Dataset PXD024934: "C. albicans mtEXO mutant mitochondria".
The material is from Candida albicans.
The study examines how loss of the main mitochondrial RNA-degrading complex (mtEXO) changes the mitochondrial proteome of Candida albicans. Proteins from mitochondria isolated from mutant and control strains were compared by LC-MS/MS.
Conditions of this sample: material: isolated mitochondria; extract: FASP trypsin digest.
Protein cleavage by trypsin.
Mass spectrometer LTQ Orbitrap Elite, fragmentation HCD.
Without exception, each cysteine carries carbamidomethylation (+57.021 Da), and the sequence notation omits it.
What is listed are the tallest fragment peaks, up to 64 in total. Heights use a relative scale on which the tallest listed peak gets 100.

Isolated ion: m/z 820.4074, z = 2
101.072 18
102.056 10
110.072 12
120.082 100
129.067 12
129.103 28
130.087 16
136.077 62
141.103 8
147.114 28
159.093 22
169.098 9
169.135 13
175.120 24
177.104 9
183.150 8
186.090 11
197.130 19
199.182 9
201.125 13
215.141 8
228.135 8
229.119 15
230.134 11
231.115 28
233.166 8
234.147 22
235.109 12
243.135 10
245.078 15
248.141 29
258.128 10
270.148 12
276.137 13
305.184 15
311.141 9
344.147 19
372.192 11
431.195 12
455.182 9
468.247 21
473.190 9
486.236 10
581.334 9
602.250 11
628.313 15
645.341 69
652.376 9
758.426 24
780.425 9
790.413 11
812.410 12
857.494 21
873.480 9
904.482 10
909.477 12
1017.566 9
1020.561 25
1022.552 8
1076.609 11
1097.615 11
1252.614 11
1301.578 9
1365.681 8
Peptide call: EDLDFYVIPPFER - high, 99%
Theoretical neutral mass: 1638.7930 Da | Error: +4.4 ppm | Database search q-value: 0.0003 | Protein: Growth regulation protein (CAALFM_C700810WA, A0A1D8PQP1) | Measured neutral mass: 1638.800 Da | Order not shown by the fragments: E1-D2, L3-D4, P9-E12
Identified fragments: 175.120: y1; 645.341: y5; 758.426: y6; 857.494: y7; 1020.561: y8; 245.078: b2; 473.190: b4; 628.313: y5-NH3; 455.182: b4-H2O; 602.250: b5-H2O; 102.056: a1; 344.147: internal DLD; 120.082: immonium F; 136.077: immonium Y
Likely interfering peptide: QFIDDLEQALYASK (2+, m/z 820.92): 147.114: y1; 234.147: y2; 276.137: b2; 305.184: y3; 468.247: y4; 581.334: y5; 652.376: y6; 909.477: y8; 1252.614: y11